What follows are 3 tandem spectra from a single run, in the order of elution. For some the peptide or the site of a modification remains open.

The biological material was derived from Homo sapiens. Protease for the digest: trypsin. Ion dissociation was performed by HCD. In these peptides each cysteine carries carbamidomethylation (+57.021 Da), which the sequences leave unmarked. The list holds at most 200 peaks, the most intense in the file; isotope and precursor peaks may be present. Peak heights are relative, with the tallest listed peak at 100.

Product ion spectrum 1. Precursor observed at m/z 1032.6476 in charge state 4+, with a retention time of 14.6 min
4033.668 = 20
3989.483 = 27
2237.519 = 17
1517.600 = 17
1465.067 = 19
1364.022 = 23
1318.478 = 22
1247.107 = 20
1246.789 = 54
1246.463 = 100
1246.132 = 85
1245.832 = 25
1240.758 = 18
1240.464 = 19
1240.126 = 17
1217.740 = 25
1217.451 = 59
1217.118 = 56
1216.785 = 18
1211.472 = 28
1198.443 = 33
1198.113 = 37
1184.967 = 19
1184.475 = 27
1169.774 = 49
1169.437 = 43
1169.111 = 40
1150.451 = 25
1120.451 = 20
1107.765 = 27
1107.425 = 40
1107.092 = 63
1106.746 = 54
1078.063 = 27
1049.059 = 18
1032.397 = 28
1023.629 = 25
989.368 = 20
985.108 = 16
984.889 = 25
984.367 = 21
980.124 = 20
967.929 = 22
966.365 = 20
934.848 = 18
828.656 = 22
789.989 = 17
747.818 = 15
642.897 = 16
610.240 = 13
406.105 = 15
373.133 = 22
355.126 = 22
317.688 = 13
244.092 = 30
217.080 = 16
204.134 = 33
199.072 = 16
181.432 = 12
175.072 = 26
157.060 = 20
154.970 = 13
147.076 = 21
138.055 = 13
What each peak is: 204.134 (y2 +GK) | 747.818 (y14^2+) | 1120.451 (y20^2+) | 1184.475 (y21^2+ +Q) | 789.989 (y21^3+) | 1106.746 (y30^3+) | 1216.785 (y34^3+) | 1245.832 (y35^3+ +S) | 175.072 (b2 +SS) | 157.060 (b2-18) | 244.092 (b3-18) | 373.133 (b4-18) | 147.076 (a2) | 1184.967 (y21^2+ M+1) | 1217.118 (y34^3+ M+1) | 1217.451 (y34^3+ M+2)
Interpretation: SSSESGSGESSSESDNEDQDEDEEKGRGSESEQSEEDGK picked at isotope +2 (prob. 40%); alternatively SSSESGSGESSSESDN[Deamidated]EDQDEDEEKGRGSESEQSEEDGK picked at isotope +1 (prob. 20%); alternatively something else (prob. 40%)
The extra dalton could be deamidation or an isotope peak.

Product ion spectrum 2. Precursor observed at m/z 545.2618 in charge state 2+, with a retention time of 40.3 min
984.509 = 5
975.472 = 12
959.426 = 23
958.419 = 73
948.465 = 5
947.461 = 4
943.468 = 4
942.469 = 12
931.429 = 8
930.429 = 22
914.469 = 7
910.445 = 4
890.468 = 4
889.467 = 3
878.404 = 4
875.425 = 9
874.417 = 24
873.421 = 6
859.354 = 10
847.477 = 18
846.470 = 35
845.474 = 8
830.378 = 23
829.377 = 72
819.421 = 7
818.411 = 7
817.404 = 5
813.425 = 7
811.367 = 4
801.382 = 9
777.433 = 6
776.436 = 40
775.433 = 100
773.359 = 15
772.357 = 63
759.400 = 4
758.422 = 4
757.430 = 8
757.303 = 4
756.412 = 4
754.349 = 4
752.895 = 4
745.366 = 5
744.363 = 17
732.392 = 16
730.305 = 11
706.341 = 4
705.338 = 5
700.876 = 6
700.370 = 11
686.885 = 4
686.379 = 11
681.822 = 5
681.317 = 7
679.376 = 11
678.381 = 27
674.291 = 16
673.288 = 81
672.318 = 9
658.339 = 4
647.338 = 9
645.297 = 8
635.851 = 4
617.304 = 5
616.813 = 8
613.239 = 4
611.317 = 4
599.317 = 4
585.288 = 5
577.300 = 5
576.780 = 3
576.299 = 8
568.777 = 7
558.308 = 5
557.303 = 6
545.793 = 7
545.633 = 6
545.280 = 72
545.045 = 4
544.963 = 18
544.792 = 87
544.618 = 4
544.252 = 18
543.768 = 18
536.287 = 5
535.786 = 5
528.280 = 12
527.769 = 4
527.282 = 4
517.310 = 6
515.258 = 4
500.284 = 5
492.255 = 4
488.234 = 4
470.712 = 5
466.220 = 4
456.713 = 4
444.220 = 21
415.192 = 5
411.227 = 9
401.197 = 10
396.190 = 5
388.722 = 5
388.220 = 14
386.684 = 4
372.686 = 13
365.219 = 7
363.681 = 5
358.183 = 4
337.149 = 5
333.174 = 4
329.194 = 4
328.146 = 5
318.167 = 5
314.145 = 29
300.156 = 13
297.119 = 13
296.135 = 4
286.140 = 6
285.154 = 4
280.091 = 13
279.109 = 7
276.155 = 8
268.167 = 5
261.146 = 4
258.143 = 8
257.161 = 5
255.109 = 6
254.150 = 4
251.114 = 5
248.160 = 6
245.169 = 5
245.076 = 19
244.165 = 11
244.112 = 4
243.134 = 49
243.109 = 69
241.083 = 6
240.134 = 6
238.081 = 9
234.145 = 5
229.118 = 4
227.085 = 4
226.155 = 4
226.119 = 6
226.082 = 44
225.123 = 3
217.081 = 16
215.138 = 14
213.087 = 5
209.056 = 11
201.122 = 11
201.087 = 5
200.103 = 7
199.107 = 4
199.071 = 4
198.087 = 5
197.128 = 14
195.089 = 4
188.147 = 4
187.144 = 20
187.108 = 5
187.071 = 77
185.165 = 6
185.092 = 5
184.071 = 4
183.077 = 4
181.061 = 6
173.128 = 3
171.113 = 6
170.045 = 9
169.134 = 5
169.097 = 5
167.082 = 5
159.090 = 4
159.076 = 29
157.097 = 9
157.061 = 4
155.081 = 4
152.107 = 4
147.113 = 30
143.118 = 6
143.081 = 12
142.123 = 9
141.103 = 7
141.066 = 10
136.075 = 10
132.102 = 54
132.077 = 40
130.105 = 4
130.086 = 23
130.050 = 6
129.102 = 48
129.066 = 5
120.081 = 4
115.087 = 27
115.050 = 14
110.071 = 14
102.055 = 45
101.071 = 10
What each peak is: 132.102 (y1 +L) | 261.146 (y2 +E) | 318.167 (y3 +G) | 975.472 (y9) | 488.234 (y9^2+) | 115.050 (b2 +GG) | 358.183 (b4 +SR) | 673.288 (b7 +GEE) | 337.149 (b7^2+) | 772.357 (b8 +V) | 386.684 (b8^2+) | 829.377 (b9 +G) | 415.192 (b9^2+) | 958.419 (b10 +E) | 243.134 (y2-18) | 300.156 (y3-18) | 184.071 (b3-18) | 328.146 (b7-18^2+) | 754.349 (b8-18) | 811.367 (b9-18) | 470.712 (b10-18^2+) | 645.297 (a7) | 744.363 (a8) | 801.382 (a9) | 930.429 (a10) | 286.140 (internal EVG) | 102.055 (E immonium) | 674.291 (b7 M+1) | 745.366 (a8 M+1) | 773.359 (b8 M+1) | 830.378 (b9 M+1) | 931.429 (a10 M+1) | 959.426 (b10 M+1)
Interpretation: GGSRGEEVGEL (prob. 98%)
Modifications: none; Formula: C43H72N14O19; Precursor mass error: -0.7 ppm; Taxon: Homo sapiens

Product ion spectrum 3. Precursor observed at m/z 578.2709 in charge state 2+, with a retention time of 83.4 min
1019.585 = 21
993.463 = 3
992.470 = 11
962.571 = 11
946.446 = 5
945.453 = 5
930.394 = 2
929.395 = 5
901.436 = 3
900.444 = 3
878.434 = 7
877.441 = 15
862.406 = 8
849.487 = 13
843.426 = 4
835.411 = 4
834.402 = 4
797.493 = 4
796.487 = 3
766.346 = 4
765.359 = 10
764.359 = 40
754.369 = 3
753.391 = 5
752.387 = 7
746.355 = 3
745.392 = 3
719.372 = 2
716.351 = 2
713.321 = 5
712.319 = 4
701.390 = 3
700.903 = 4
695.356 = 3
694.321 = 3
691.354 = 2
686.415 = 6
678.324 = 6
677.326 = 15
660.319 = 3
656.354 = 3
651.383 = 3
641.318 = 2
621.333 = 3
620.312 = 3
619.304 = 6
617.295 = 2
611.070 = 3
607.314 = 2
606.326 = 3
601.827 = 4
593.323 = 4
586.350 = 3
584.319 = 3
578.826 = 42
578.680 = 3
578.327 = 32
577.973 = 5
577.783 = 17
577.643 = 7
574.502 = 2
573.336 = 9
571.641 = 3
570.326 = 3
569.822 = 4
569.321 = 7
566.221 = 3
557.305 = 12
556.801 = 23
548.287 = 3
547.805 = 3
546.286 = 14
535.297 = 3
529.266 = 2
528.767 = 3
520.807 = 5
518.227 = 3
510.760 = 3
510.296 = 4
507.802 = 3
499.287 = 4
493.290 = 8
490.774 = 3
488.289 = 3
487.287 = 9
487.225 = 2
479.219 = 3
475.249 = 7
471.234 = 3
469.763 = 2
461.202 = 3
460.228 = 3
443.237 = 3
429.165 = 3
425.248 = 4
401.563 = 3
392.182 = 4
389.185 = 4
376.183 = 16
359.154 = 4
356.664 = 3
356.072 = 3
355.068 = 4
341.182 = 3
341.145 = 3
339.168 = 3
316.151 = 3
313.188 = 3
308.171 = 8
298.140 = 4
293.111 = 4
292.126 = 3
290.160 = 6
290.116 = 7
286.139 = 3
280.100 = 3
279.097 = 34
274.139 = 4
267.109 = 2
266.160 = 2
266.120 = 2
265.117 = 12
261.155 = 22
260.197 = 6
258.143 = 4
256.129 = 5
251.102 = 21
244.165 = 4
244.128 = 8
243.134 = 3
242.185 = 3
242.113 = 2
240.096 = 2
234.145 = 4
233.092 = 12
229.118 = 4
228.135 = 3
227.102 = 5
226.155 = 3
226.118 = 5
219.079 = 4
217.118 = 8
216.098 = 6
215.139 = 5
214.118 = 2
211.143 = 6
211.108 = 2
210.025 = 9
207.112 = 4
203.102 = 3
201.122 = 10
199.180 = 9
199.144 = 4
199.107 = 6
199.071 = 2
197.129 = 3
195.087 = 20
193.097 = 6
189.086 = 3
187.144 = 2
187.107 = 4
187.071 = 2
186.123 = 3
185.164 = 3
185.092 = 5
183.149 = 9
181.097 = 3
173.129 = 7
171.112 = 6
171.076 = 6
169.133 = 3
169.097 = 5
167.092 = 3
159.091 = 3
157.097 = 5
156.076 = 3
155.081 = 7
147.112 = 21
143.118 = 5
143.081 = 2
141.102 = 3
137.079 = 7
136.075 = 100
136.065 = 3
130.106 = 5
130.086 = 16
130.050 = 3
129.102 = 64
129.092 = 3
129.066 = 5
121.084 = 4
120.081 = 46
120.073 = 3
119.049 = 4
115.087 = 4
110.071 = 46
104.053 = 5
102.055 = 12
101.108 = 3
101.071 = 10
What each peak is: 147.112 (y1 +K) | 261.155 (y2 +N) | 376.183 (y3 +D) | 475.249 (y4 +V) | 546.286 (y5 +A) | 677.326 (y6 +M) | 339.168 (y6^2+) | 764.359 (y7 +S) | 877.441 (y8 +I) | 992.470 (y9 +D) | 279.097 (b2 +YD) | 392.182 (b3 +I) | 129.102 (y1-18) | 130.086 (y1-17) | 244.128 (y2-17) | 359.154 (y3-17) | 746.355 (y7-18) | 461.202 (b4-18) | 251.102 (a2) | 286.139 (internal AVD) | 290.116 (internal SMA) | 298.140 (internal DIS-18) | 316.151 (internal DIS) | 389.185 (internal SMAV) | 101.108 (K immonium) | 104.053 (M immonium) | 136.075 (Y immonium) | 130.106 (y1-18 M+1) | 137.079 (Y immonium M+1) | 280.100 (b2 M+1) | 678.324 (y6 M+1) | 765.359 (y7 M+1)
Interpretation: YDISMAVDNK (prob. 99%)
Modifications: none; Formula: C49H78N12O18S; Precursor mass error: -0.5 ppm; Taxon: Homo sapiens